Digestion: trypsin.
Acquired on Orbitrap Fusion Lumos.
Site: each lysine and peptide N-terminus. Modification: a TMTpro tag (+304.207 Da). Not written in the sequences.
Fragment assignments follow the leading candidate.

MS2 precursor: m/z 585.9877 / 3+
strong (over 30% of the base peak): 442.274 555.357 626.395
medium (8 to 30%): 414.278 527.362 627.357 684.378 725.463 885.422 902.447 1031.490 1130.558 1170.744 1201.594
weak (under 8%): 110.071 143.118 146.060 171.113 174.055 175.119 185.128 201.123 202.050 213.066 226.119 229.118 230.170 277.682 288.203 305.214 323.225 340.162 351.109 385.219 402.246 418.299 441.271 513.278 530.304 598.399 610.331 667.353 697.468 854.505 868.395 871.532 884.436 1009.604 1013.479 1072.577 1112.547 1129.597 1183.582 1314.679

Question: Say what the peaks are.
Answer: y1 175.12, y2 288.20, y3 402.25, y4 530.30, y5 627.36, y6 684.38, y7 902.45, y8 1031.49, y9 1130.56, y10 1201.59, y11 1314.68, b1 442.27, b2 555.36, b3 626.40, b4 725.46, b5 854.51, b6 1072.58, b7 1129.60, y3-17 385.22, y4-17 513.28, y5-17 610.33, y6-17 667.35, y7-17 885.42, y8-18 1013.48, y9-18 1112.55, y10-18 1183.58, a1 414.28, a2 527.36, a3 598.40, a4 697.47, AV-28 internal 143.12, AV internal 171.11, LA internal 185.13, VE-28 internal 201.12, PQ internal 226.12, VE internal 229.12, PQN internal 340.16, H immonium 110.07, intact tag 305.21

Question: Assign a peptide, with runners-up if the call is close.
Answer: HLAVEW[Dioxidation]GPQNIR 90%

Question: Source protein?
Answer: Peroxisomal 2,4-dienoyl-CoA reductase [(3E)-enoyl-CoA-producing] (Decr2, Q9WV68), residues 191 to 202.